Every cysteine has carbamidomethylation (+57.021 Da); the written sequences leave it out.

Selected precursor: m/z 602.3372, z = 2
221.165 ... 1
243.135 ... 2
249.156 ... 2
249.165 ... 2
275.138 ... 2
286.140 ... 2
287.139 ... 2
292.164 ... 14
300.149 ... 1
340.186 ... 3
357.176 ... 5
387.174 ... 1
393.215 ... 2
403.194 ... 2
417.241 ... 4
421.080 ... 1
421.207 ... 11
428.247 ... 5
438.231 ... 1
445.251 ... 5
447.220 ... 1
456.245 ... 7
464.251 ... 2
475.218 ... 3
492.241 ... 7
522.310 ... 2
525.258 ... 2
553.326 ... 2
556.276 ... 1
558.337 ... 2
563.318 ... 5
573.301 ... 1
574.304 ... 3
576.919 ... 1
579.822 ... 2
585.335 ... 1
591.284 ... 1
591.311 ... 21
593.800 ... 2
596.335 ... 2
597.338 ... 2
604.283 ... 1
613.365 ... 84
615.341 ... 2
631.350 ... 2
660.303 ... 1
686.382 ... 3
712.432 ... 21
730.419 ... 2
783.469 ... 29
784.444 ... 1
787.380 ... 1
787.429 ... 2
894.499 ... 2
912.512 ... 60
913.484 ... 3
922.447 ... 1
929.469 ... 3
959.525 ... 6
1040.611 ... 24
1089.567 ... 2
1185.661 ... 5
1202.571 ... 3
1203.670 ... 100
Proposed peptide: YKEAVPVLER
Confidence: 99%
Mods: none
Elemental formula: C55H90N14O16
Mass error: -5.0 ppm
Explained intensity: 81%
Bonds covered: 6 of 9
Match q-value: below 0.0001
Source protein: Tetratricopeptide TPR_2 repeat protein (Amuc_0544, B2UP12)
Location: 475-484
Organism: Akkermansia muciniphila
Order not fixed by the main ion series: P6-V7, L8-R10
Fragment matches: {"417.241": "y3", "613.365": "y5", "712.432": "y6", "783.469": "y7", "912.512": "y8", "1040.611": "y9", "292.164": "b2", "421.207": "b3", "492.241": "b4", "591.311": "b5", "787.429": "b7", "596.335": "y5-NH3", "894.499": "y8-H2O", "275.138": "b2-NH3", "403.194": "b3-H2O", "475.218": "b4-NH3", "573.301": "b5-H2O", "393.215": "a3", "464.251": "a4", "563.318": "a5", "1203.670": "p", "243.135": "int LE", "428.247": "int KEAV"}

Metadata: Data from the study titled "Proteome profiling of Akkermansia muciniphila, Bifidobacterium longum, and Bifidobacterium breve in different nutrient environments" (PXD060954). The sample analysed here came from Akkermansia muciniphila ATCC BAA-835. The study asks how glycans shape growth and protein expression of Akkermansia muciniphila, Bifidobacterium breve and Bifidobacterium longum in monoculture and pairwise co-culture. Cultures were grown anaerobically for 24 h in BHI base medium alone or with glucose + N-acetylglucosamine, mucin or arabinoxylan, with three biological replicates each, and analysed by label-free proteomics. Sample details: strain: ATCC BAA-835; treatment: monoculture; medium: BHI base medium; material: cell pellet; time: 24 h. Digestion of the proteins employed trypsin. For these measurements the instrument was timsTOF Pro.